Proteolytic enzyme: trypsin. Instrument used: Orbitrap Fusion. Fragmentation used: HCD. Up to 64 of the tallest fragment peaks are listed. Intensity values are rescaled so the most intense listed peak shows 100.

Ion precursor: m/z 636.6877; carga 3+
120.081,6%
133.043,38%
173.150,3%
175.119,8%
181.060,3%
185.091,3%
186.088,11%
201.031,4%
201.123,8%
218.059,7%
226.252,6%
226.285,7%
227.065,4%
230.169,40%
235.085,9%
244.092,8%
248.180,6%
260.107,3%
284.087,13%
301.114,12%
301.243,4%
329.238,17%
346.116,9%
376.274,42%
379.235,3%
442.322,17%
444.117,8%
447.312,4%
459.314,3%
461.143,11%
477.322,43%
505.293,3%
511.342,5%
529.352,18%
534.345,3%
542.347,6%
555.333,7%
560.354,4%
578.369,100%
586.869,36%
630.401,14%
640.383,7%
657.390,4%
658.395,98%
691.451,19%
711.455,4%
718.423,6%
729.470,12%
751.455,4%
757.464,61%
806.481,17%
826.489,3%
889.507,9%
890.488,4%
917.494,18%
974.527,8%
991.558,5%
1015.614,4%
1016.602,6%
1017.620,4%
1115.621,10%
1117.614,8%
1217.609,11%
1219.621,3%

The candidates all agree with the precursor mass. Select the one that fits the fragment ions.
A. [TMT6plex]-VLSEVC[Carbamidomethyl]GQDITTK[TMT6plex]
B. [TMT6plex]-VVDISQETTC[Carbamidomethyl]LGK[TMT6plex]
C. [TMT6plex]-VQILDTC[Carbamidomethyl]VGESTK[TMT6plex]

A - [TMT6plex]-VLSEVC[Carbamidomethyl]GQDITTK[TMT6plex].

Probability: 99%
Peaks accounted for: 133.043 immonium C(cam), 186.088 int. GQ, 201.123 int. LS, 218.059 int. C[Carbamidomethyl]G, 230.169 whole tag, 244.092 int. QD, 260.107 int. VC[Carbamidomethyl], 301.114 int. GQD, 301.243 a1+, 329.238 b1+, 346.116 int. C[Carbamidomethyl]GQ, 376.274 y1+, 442.322 b2+, 459.314 y2-H2O+, 461.143 int. C[Carbamidomethyl]GQD, 477.322 y2+, 511.342 b3-H2O+, 529.352 b3+, 560.354 y3-H2O+, 578.369 y3+, 630.401 a4+, 640.383 b4-H2O+, 658.395 b4+, 691.451 y4+, 729.470 a5+, 757.464 b5+, 806.481 y5+, 917.494 b6+, 991.558 y7+, 1217.609 b9+